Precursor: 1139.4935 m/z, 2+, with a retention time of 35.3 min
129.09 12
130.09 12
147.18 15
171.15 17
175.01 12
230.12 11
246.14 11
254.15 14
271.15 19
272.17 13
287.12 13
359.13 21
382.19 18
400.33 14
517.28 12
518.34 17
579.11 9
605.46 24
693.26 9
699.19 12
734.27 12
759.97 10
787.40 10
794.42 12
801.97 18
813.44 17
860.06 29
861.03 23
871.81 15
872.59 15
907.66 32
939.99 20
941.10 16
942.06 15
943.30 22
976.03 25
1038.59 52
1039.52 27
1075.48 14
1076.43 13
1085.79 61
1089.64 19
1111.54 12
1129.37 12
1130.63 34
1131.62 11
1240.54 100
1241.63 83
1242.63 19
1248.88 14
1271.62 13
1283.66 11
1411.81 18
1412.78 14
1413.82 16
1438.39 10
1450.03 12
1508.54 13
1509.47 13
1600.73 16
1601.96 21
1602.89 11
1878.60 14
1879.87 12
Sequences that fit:
1. LGTQPDSASSTYQEN[+0.9840]YEQMK [low, 45%]
2. LGTQPDSASSTYQENYEQ[+0.9840]MK [very low, 35%]
3. LGTQPDSASSTYQ[+0.9840]ENYEQMK [very low, 5%]
Source protein: Methylcrotonoyl-CoA carboxylase beta chain, mitochondrial (Mccc2, Q3ULD5)
Taxon: Mus musculus
Explained peaks, assuming the first:
129.09 12 y1-H2O+
130.09 12 none
147.18 15 y1+
171.15 17 b2+
175.01 12 none
230.12 11 none
246.14 11 none
254.15 14 b3-H2O+
271.15 19 none
272.17 13 none
287.12 13 none
359.13 21 none
382.19 18 b4-H2O+
400.33 14 b4+
517.28 12 y4-H2O+
518.34 17 none
579.11 9 none
605.46 24 none
693.26 9 none
699.19 12 b7+
734.27 12 none
759.97 10 none
787.40 10 none
794.42 12 none
801.97 18 none
813.44 17 y6+
860.06 29 none
861.03 23 none
871.81 15 none
872.59 15 none
907.66 32 none
939.99 20 y16++
941.10 16 none
942.06 15 none
943.30 22 none
976.03 25 none
1038.59 52 none
1039.52 27 none
1075.48 14 none
1076.43 13 none
1085.79 61 none
1089.64 19 none
1111.54 12 none
1129.37 12 none
1130.63 34 precursor-H2O++
1131.62 11 none
1240.54 100 none
1241.63 83 none
1242.63 19 none
1248.88 14 none
1271.62 13 none
1283.66 11 none
1411.81 18 none
1412.78 14 none
1413.82 16 none
1438.39 10 none
1450.03 12 none
1508.54 13 y12+
1509.47 13 y12+ isotope
1600.73 16 none
1601.96 21 none
1602.89 11 none
1878.60 14 y16+
1879.87 12 none

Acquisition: For digestion, trypsin was used. Measured on Orbitrap Fusion (HCD). Fragments were measured at unit resolution, so match them within 0.5 m/z.